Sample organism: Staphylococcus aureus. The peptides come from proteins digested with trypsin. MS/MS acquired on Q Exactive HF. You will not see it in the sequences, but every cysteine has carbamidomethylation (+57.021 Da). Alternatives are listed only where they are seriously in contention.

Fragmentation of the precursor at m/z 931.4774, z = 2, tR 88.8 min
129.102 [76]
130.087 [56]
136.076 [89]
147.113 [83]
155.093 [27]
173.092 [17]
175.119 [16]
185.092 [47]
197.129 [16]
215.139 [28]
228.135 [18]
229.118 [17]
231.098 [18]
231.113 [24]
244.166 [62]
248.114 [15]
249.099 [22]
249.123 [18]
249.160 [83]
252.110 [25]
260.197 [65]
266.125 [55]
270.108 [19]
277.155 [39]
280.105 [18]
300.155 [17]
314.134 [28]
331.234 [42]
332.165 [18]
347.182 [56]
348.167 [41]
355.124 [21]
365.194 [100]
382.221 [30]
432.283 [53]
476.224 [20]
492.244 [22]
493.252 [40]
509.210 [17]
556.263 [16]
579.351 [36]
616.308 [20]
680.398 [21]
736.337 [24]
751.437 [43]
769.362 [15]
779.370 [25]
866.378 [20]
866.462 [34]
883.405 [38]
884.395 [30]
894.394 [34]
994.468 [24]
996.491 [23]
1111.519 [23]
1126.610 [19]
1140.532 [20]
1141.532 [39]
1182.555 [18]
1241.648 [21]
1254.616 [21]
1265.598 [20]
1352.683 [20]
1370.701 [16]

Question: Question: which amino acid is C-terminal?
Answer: Residue: lysine (K).

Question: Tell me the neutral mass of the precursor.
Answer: 1860.940 Da. Working: subtract the proton mass 1.00728 from the m/z, then multiply by 2.

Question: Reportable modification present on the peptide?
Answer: No reportable modification.

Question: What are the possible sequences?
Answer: LNHQQDFIDATFTALK, probability 99%

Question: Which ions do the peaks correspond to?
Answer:
y1: 147.113
y2: 260.197
y3: 331.234
y4: 432.283
y5: 579.351
y6: 680.398
y7: 751.437
y8: 866.462
y10: 1126.610
y11: 1241.648
b2: 228.135
b3: 365.194
b4: 493.252
b6: 736.337
b7: 883.405
b8: 996.491
b9: 1111.519
b9 2+: 556.263
b10: 1182.555
y1-H2O: 129.102
y1-NH3: 130.087
y12-NH3: 1352.683
b3-H2O: 347.182
b3-NH3: 348.167
b4-NH3: 476.224
b7-NH3: 866.378
b11-H2O: 1265.598
internal AT: 173.092
internal ID: 229.118
internal TF-H2O: 231.113
internal TF: 249.123
internal NH: 252.110
internal HQ: 266.125
internal IDA: 300.155
internal HQQD: 509.210

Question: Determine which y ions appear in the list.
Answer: y1, y2, y3, y4, y5, y6, y7, y8, y10 and y11.

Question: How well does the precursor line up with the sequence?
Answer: The computed m/z is 931.4758; the error is therefore +1.7 ppm.